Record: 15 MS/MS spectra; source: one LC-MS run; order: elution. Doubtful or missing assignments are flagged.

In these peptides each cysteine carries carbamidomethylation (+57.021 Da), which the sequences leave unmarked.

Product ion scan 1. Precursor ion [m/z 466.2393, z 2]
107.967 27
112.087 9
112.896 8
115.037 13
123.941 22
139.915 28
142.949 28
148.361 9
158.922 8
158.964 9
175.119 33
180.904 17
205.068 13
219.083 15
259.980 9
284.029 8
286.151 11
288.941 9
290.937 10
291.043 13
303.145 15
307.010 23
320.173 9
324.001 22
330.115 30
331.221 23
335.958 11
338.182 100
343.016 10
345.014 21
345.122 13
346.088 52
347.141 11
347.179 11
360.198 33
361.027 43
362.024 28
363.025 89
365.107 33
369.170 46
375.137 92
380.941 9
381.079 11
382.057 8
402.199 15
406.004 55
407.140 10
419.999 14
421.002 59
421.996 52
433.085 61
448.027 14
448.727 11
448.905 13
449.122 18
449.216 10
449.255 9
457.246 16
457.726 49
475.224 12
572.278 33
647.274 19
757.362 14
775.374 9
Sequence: KRGDDANR - probable
Error: +1.0 ppm
Protein's organism: Homo sapiens
Order not fixed by the main ion series: G3-D4, A6-N7
Explained peaks: immonium R-NH3 112.087; y1 175.119; y3 360.198; y7 2+ 402.199; b4 457.246; parent-NH3 2+ 457.726; y4 475.224; b5 572.278; y6 647.274; b7 757.362

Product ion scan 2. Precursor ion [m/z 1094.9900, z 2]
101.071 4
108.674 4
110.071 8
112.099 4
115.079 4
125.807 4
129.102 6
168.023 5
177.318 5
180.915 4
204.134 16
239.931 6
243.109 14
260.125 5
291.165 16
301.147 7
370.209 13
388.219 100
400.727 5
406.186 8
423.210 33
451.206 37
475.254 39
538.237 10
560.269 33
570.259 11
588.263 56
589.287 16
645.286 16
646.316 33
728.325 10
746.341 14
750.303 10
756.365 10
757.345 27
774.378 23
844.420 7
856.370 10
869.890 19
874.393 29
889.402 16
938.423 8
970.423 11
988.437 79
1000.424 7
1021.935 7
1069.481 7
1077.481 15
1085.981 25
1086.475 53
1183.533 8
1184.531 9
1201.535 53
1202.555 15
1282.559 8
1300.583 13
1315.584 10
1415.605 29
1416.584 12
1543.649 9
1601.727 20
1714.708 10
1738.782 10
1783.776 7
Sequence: GGQAHHGTQNPSQDQGNSPSGK - secure
Error: +0.6 ppm
Protein's organism: Homo sapiens
Order not fixed by the main ion series: G1-Q3, P11-Q13
Explained peaks: immonium Q 101.071; immonium H 110.071; y1-H2O 129.102; y2 204.134; b3 243.109; y3 291.165; y4-H2O 370.209; y4 388.219; a5 423.210; b5 451.206; y5 475.254; a6 560.269; b6-H2O 570.259; b6 588.263; y6 589.287; b7 645.286; y7 646.316; b8-H2O 728.325; b8 746.341; y8-H2O 756.365; y8-NH3 757.345; y8 774.378; b9-H2O 856.370; y17 2+ 869.890; b9 874.393; y9 889.402; y18 2+ 938.423; b10-H2O 970.423; b10 988.437; y10-NH3 1000.424; b21 2+ 1021.935; parent-H2O 2+ 1085.981; parent-NH3 2+ 1086.475; y12-H2O 1183.533; y12-NH3 1184.531; y12 1201.535; b13-H2O 1282.559; b13 1300.583; y13 1315.584; b14 1415.605; b15 1543.649; y16 1601.727; b17 1714.708; y17 1738.782; b18-H2O 1783.776

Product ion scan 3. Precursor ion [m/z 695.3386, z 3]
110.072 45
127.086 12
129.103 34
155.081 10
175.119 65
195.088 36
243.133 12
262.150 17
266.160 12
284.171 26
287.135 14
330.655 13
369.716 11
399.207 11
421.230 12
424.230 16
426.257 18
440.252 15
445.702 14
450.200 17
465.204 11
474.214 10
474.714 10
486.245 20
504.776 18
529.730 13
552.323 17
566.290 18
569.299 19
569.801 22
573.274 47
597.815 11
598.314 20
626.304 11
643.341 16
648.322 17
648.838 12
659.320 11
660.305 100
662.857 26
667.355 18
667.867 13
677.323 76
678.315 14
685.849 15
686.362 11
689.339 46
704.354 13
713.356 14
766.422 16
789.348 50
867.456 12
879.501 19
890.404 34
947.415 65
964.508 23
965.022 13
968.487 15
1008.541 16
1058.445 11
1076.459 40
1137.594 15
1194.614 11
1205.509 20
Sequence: KGTHKDVLEEGTESSSHSR - secure
Error: +0.5 ppm
Protein's organism: Homo sapiens
Order not fixed by the main ion series: K1-H4
Explained peaks: immonium H 110.072; y1 175.119; internal LE 243.133; y2 262.150; internal HK 266.160; y5 2+ 287.135; y6 2+ 330.655; y3 399.207; b4 424.230; b8 2+ 440.252; y8 2+ 445.702; y9-H2O 2+ 465.204; y9 2+ 474.214; y9 2+ M+1 474.714; y4 486.245; b9 2+ 504.776; y10-H2O 2+ 529.730; b5 552.323; b10 2+ 569.299; b10 2+ M+1 569.801; y5 573.274; b11 2+ 597.815; b12 2+ 648.322; y6 660.305; b6 667.355; parent-H2O 3+ 689.339; b13-NH3 2+ 704.354; b7 766.422; y7 789.348; b8 879.501; y8 890.404; y9 947.415; b9 1008.541; y10-H2O 1058.445; y10 1076.459; b10 1137.594; b11 1194.614; y11 1205.509

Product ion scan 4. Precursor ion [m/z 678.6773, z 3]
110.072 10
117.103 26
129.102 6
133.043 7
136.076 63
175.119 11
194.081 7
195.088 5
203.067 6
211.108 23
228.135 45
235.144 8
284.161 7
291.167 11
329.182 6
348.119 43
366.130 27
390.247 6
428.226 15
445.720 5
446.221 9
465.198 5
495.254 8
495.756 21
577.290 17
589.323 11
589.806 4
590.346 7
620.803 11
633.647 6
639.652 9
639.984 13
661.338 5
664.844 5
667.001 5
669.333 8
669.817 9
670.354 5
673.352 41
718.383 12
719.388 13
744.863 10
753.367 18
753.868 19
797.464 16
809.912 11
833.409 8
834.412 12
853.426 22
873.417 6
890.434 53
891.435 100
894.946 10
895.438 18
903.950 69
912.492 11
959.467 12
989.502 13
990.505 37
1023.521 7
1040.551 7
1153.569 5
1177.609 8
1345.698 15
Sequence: VQTSLCPAHQDKLQHGSK - secure
Error: -0.6 ppm
Protein's organism: Homo sapiens
Order not fixed by the main ion series: V1-Q2, P7-A8, K12-Q14, G16-K18
Explained peaks: immonium H 110.072; y1-H2O 129.102; immonium C(cam) 133.043; b2-NH3 211.108; b2 228.135; y3 291.167; b3 329.182; y4 428.226; y12-NH3 2+ 664.844; y12 2+ 673.352; y13 2+ 753.367; y13 2+ M+1 753.868; y7 797.464; y14 2+ 809.912; y15 2+ 853.426; y16-H2O 2+ 894.946; y16-NH3 2+ 895.438; y16 2+ 903.950; y8 912.492; y17-NH3 2+ 959.467; y9-NH3 1023.521; y9 1040.551; y10 1177.609; y12 1345.698

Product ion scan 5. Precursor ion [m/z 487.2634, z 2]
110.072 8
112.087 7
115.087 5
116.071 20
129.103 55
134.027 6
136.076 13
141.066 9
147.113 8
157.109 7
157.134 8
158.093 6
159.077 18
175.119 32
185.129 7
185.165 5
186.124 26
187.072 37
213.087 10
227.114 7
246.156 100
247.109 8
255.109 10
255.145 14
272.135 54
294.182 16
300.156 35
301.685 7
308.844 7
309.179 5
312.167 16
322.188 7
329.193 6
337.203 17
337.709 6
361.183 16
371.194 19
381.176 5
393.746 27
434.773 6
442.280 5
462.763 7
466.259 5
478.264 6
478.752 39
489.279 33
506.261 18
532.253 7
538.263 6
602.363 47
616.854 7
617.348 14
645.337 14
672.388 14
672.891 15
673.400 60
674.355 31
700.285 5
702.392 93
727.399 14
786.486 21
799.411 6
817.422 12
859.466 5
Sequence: RDPYLGPR - secure
Error: -1.9 ppm
Protein's organism: Homo sapiens
Order not fixed by the main ion series: P3-Y4, G6-P7
Explained peaks: immonium R-NH3 112.087; immonium Y 136.076; y1-H2O 157.109; y1-NH3 158.093; y1 175.119; b2-NH3 255.109; y2-NH3 255.145; b2 272.135; y3-NH3 312.167; y3 329.193; y4 442.280; parent-H2O 2+ 478.264; parent-NH3 2+ 478.752; b4 532.253; b5 645.337; y6 702.392; b7 799.411; y7 817.422
Probably co-isolated: GELALKDAR (2+, m/z 486.78): b2 187.072; y2 246.156; b3 300.156; y3 361.183; b4 371.194; y4 489.279; y5 602.363; y6 673.400; b7 727.399; y7 786.486

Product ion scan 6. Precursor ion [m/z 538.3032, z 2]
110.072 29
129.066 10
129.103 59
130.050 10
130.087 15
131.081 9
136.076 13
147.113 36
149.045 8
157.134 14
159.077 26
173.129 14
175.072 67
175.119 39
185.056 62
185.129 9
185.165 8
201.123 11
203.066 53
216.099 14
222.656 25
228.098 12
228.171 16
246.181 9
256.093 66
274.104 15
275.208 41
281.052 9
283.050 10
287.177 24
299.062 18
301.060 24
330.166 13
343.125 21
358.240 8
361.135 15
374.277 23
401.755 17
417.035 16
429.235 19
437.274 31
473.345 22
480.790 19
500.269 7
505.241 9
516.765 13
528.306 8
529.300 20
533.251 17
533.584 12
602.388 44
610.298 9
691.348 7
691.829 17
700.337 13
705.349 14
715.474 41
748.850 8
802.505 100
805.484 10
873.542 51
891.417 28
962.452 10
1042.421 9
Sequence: DSASLEVVKK - secure
Error: -0.2 ppm
Protein's organism: Homo sapiens
Order not fixed by the main ion series: none
Explained peaks: y1-H2O 129.103; y1-NH3 130.087; internal SA-CO 131.081; y1 147.113; internal SA 159.077; internal SL-CO 173.129; a2 175.072; b2-H2O 185.056; internal SL 201.123; b2 203.066; internal VK 228.171; b3-H2O 256.093; b3 274.104; y2 275.208; internal SLE 330.166; b4-H2O 343.125; y6 2+ 358.240; b4 361.135; y3 374.277; y7 2+ 401.755; internal SLEV 429.235; y8 2+ 437.274; y4 473.345; y9 2+ 480.790; parent-H2O 2+ 529.300; y5 602.388; y6 715.474; y7 802.505; y8 873.542

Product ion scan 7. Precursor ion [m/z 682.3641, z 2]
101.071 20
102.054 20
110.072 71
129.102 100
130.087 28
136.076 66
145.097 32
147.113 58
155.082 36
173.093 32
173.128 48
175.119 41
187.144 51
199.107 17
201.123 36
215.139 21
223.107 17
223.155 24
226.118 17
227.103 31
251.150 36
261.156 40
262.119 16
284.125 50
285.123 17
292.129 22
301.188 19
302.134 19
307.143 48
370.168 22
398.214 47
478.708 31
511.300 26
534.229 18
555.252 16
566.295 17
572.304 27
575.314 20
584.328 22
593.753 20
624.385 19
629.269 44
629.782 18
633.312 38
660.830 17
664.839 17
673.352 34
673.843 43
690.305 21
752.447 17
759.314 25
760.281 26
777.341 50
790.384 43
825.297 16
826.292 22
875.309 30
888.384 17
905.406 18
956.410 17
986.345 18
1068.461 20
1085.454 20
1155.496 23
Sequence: TISNTFKPSSPGK - probable
Error: -0.5 ppm
Protein's organism: Homo sapiens
Order not fixed by the main ion series: T1-I2, S3-K7, P8-S10, P11-G12
Explained peaks: y1-H2O 129.102; y1-NH3 130.087; y1 147.113; a2 187.144; b2 215.139; y3 301.188; y11-H2O 2+ 566.295; y6 572.304; parent-H2O 2+ 673.352; parent-NH3 2+ 673.843

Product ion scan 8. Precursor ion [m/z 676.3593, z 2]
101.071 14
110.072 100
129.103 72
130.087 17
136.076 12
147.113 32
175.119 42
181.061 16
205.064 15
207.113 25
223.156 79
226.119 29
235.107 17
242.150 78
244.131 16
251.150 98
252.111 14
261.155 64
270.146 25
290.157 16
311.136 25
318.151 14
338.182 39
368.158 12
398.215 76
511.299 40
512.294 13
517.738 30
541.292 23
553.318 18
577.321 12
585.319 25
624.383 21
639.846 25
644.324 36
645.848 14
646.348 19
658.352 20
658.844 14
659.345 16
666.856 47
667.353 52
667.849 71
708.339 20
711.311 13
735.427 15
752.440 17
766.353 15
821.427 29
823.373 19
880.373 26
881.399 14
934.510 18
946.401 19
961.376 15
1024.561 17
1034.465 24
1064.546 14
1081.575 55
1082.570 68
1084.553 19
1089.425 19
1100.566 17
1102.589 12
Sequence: no peptide assigned

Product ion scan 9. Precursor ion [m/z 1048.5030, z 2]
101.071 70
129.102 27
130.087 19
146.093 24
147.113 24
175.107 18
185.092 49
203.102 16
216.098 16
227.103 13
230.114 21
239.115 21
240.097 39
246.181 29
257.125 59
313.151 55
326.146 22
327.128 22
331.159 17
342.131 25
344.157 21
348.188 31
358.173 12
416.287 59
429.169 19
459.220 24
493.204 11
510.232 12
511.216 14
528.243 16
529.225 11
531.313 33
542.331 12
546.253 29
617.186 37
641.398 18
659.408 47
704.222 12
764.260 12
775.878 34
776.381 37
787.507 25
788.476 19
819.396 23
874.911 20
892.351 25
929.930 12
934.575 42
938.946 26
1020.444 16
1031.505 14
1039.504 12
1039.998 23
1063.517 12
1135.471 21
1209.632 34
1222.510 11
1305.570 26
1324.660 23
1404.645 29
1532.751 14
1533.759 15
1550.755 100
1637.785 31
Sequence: TTQQSPEDCDFKKDGLVK - secure
Error: +1.1 ppm
Protein's organism: Homo sapiens
Order not fixed by the main ion series: P6-E7, C9-D10, G15-L16
Explained peaks: immonium Q 101.071; y1-H2O 129.102; y1-NH3 130.087; y1 147.113; a2 175.107; b2-H2O 185.092; b2 203.102; internal QS 216.098; internal PE 227.103; internal TQ 230.114; y2 246.181; internal QQ 257.125; b3-H2O 313.151; internal QQS-H2O 326.146; b3 331.159; internal PED 342.131; internal QQS 344.157; internal TQQ 358.173; y4 416.287; b4 459.220; b5-H2O 528.243; b5-NH3 529.225; y5 531.313; b5 546.253; internal PEDCD 617.186; y6-H2O 641.398; y6 659.408; internal PEDCDF 764.260; y13 2+ 775.878; y13 2+ M+1 776.381; y7 787.507; y14 2+ 819.396; y15-NH3 2+ 874.911; y8 934.575; y16-NH3 2+ 938.946; parent-H2O 2+ 1039.504; parent-NH3 2+ 1039.998; y10 1209.632; y11 1324.660; y13-H2O 1532.751; y13-H2O M+1 1533.759; y13 1550.755; y14 1637.785

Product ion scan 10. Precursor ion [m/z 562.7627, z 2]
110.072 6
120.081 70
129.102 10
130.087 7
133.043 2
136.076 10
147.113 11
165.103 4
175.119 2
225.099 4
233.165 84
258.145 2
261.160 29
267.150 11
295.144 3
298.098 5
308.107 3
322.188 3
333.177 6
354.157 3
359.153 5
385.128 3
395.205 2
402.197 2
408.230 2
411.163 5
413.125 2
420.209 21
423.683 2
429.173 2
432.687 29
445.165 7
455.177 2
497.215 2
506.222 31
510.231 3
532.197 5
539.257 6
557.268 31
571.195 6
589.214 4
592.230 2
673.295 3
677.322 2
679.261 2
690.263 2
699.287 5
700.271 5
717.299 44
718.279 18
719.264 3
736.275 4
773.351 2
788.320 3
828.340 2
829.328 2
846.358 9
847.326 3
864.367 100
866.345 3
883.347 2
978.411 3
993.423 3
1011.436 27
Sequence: LFFCHSGEK - secure
Error: -1.1 ppm
Order not fixed by the main ion series: G7-E8
Explained peaks: immonium H 110.072; immonium F 120.081; y1-H2O 129.102; y1-NH3 130.087; immonium C(cam) 133.043; y1 147.113; internal HS 225.099; a2 233.165; y2-H2O 258.145; b2 261.160; internal FF-CO 267.150; internal FF 295.144; internal CH 298.098; internal FC 308.107; y3 333.177; y6 2+ 359.153; internal CHS 385.128; y4-H2O 402.197; b3 408.230; internal HSGE 411.163; y4 420.209; y7-H2O 2+ 423.683; y7 2+ 432.687; internal FCH 445.165; internal FFC 455.177; y8-H2O 2+ 497.215; y8 2+ 506.222; internal FCHS 532.197; y5-H2O 539.257; y5 557.268; internal FFCH 592.230; y6-H2O 699.287; y6-NH3 700.271; y6 717.299; y7-H2O 846.358; y7 864.367; b8 978.411; y8-H2O 993.423; y8 1011.436

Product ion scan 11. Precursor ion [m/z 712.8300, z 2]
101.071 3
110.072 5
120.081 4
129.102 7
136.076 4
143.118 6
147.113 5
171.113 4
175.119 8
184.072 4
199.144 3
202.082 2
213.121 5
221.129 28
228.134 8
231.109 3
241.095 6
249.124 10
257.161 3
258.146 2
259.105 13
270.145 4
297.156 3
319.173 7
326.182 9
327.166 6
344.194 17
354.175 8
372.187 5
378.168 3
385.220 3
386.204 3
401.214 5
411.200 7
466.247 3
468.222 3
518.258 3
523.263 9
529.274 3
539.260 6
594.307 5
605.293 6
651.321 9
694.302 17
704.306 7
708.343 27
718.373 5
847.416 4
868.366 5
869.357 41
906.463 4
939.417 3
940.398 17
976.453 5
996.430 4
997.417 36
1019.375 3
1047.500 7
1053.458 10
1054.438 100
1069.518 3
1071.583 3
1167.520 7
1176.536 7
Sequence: TFEAEELSDQQK - secure
Error: -0.9 ppm
Protein's organism: Homo sapiens
Order not fixed by the main ion series: T1-F2, D9-Q11
Explained peaks: immonium Q 101.071; immonium F 120.081; y1-H2O 129.102; y1 147.113; a2 221.129; b2-H2O 231.109; b2 249.124; y2-H2O 257.161; y2-NH3 258.146; b3 378.168; y3-H2O 385.220; y3-NH3 386.204; y4 518.258; y5 605.293; y6 718.373; y7 847.416; y8 976.453; y9 1047.500; y10 1176.536

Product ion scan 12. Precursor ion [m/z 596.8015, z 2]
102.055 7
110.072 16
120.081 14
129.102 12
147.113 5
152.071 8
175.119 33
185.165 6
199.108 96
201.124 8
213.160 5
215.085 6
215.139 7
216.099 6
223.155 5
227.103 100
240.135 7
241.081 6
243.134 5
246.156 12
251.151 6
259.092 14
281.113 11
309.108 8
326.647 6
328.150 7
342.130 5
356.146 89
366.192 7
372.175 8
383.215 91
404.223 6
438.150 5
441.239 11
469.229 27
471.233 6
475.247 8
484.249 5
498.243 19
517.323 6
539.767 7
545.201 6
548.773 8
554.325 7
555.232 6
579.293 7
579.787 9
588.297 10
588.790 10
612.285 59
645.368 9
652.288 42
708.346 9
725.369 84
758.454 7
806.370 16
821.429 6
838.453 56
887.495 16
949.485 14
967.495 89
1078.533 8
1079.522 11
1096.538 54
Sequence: no reliable match

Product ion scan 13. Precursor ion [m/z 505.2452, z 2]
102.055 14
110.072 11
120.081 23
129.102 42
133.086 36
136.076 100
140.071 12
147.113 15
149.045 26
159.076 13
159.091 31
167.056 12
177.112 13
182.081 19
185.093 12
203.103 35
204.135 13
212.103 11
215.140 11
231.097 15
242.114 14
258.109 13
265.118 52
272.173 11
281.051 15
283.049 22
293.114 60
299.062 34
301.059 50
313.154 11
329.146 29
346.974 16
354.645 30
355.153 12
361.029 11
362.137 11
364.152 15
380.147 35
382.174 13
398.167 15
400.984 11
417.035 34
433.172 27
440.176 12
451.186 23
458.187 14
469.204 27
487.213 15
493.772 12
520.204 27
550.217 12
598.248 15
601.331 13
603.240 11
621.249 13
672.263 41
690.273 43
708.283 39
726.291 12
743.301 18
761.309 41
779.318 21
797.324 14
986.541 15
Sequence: unassigned

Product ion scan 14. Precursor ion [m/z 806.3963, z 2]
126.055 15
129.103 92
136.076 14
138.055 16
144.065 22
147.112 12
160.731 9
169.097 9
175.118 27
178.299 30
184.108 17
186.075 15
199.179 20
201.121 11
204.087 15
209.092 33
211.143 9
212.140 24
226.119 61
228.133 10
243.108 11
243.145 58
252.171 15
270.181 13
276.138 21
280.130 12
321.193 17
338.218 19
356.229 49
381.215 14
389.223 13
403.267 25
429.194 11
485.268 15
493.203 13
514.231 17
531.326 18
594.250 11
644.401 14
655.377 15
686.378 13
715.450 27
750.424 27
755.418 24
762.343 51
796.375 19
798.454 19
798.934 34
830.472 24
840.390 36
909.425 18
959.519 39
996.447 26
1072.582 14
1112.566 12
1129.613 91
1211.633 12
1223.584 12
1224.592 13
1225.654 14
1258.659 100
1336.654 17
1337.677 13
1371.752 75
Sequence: no confident match

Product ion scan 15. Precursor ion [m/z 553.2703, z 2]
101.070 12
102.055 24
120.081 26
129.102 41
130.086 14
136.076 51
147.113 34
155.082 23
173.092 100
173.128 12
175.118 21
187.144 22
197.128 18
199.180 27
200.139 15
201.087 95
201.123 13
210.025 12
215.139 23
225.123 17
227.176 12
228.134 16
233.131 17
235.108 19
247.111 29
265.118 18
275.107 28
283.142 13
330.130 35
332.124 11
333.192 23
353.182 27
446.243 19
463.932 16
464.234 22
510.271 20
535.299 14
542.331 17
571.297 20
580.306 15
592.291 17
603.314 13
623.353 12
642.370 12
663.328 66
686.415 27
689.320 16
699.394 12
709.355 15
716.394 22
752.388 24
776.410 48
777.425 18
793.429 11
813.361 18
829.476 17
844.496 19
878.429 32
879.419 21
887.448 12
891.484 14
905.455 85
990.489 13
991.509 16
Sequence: AEELAQMWK - secure
Error: -1.2 ppm
Order not fixed by the main ion series: A1-E2
Explained peaks: immonium Q 101.070; immonium E 102.055; y1-H2O 129.102; y1-NH3 130.086; y1 147.113; a2 173.092; b2 201.087; b3 330.130; y2 333.192; y3 464.234; y4 592.291; y5 663.328; y6 776.410; y7-H2O 887.448; y7 905.455

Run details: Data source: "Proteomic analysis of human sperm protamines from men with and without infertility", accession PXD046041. The sample comes from Homo sapiens. Experimental condition: material: sperm; extract: acid-extracted protamines, gel bands of protamine 1 and 2. Protease used: trypsin. Instrument for these spectra: Orbitrap Fusion Lumos.